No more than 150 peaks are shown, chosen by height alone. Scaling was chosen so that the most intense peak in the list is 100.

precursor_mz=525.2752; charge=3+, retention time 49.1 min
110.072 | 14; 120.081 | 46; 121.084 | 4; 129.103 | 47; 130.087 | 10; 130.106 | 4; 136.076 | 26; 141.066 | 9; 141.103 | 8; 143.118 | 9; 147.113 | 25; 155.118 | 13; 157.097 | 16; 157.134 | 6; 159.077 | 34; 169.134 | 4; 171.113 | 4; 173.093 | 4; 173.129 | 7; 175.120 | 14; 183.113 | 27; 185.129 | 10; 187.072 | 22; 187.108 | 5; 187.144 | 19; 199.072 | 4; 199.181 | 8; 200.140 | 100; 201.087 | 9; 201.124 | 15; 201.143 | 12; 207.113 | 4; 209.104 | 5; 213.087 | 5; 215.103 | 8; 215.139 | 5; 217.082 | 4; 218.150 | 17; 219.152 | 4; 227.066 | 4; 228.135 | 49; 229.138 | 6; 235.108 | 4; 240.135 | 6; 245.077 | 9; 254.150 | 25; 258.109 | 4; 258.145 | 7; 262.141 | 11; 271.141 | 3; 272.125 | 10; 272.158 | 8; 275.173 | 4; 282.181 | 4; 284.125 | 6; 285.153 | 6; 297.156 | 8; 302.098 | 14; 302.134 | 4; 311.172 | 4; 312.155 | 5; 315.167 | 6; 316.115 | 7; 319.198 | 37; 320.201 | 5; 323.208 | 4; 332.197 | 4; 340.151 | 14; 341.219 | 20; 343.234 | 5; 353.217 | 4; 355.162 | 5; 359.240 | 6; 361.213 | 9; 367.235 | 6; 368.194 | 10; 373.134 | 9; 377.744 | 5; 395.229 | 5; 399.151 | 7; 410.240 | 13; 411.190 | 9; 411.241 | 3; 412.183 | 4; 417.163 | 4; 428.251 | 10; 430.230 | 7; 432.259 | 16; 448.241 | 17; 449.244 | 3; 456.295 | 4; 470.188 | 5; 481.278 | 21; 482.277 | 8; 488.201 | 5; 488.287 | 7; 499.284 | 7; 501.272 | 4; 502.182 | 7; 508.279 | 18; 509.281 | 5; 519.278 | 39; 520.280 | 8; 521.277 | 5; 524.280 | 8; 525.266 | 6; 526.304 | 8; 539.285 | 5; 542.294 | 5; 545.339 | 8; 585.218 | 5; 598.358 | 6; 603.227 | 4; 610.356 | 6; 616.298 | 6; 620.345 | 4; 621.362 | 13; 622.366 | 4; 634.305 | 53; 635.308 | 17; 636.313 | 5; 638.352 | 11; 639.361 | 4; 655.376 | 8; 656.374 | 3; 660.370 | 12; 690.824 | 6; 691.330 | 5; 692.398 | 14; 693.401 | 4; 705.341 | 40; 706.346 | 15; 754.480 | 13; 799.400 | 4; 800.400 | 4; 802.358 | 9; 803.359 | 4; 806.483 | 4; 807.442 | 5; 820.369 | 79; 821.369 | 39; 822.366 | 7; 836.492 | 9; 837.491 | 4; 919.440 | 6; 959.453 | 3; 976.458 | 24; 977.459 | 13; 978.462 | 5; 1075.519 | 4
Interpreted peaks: y1+ = 147.113; y2+ = 218.150; y3+ = 319.198; y4+ = 448.241; y5+ = 519.278; y6+ = 634.305; y7+ = 705.341; y8+ = 820.369; y9+ = 919.440; y10+ = 976.458; y11+ = 1075.519; b2+ = 228.135; b3+ = 341.219; b4+ = 428.251; b5+ = 499.284; b6+ = 598.358; b7+ = 655.376; y1-H2O+ = 129.103; y1-NH3+ = 130.087; y2-NH3+ = 201.124; y4-H2O+ = 430.230; y5-H2O+ = 501.272; y6-H2O+ = 616.298; y8-H2O+ = 802.358; b3-H2O+ = 323.208; b4-H2O+ = 410.240; b5-H2O+ = 481.278; b7-NH3+ = 638.352; a2+ = 200.140; int(SA-H2O) = 141.066; int(AV-CO) = 143.118; int(VG) = 157.097; int(SA) = 159.077; int(AV) = 171.113; int(TA) = 173.093; int(DA) = 187.072; int(VD-CO) = 187.108; int(AE) = 201.087; int(VD) = 215.103; int(SAV-H2O) = 240.135; int(ADA) = 258.109; int(SAV) = 258.145; int(GVD) = 272.125; int(AET-H2O) = 284.125; int(DAD) = 302.098; int(AET) = 302.134; int(SAVG) = 315.167; int(DAE) = 316.115; int(DADA) = 373.134; int(DAET) = 417.163; y1-H2O+ isotope = 130.106; a2+ isotope = 201.143; y2+ isotope = 219.152; b2+ isotope = 229.138; y3+ isotope = 320.201; b4-H2O+ isotope = 411.241; y4+ isotope = 449.244; b5-H2O+ isotope = 482.277; y5+ isotope = 520.280; y6+ isotope = 635.308; y6+ 2nd isotope = 636.313; b7-NH3+ isotope = 639.361; b7+ isotope = 656.374; y7+ isotope = 706.346; y8-H2O+ isotope = 803.359; y8+ isotope = 821.369; y8+ 2nd isotope = 822.366; y10+ isotope = 977.459; y10+ 2nd isotope = 978.462
Peptide: NILSAVGVDADAETAK (very strong, 99%)
Modified residues: none
Formula: C66H112N18O26
Bonds covered: 14 of 15
Precursor neutral mass: 1572.804 Da
Residues whose order the peaks leave open: N1-I2

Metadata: Proteolysis was carried out with trypsin. Precursor fragmentation: HCD.